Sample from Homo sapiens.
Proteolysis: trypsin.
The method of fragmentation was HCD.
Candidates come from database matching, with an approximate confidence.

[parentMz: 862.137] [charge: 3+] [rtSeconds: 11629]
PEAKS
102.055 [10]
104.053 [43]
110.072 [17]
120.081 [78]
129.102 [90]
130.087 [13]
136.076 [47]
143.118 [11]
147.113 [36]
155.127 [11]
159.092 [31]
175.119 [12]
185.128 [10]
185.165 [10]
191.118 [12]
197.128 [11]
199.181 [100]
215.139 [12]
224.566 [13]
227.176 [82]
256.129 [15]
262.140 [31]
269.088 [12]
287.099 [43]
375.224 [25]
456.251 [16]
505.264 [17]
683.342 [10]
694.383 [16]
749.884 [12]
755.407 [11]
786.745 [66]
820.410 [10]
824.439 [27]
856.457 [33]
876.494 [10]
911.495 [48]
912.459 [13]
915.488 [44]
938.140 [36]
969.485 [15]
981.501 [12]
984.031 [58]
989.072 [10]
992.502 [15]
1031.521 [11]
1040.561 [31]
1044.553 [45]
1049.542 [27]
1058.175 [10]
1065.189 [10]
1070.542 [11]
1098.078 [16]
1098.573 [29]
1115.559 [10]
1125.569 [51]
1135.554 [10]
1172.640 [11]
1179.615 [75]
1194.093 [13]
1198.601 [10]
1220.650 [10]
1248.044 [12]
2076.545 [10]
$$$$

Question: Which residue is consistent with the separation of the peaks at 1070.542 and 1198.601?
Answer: Gap: 128.059 | Match: glutamine (Q) | Residue mass: 128.059

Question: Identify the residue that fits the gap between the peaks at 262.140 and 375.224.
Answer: Gap of 113.084 observed, consistent with residue mass 113.084 for leucine or isoleucine (L/I).

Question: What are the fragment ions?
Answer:
102.055: imm E
110.072: imm H
129.102: y1-H2O
130.087: y1-NH3
136.076: imm Y
147.113: y1
197.128: int(TL-H2O)
199.181: a2
215.139: int(TL)
227.176: b2
262.140: y2
375.224: y3
505.264: b4
755.407: b6
786.745: y20+++
824.439: b7-H2O
856.457: parent-NH3+++
915.488: y16++
984.031: y17++
992.502: b17++
1040.561: y18++
1044.553: y9
1070.542: b9
1098.078: y19++
1098.573: y19++ M+1
1172.640: y10
1179.615: y20++
1198.601: b10

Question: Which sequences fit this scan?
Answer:
* ILYDLHSEVQTLKDDVNILLDK	99%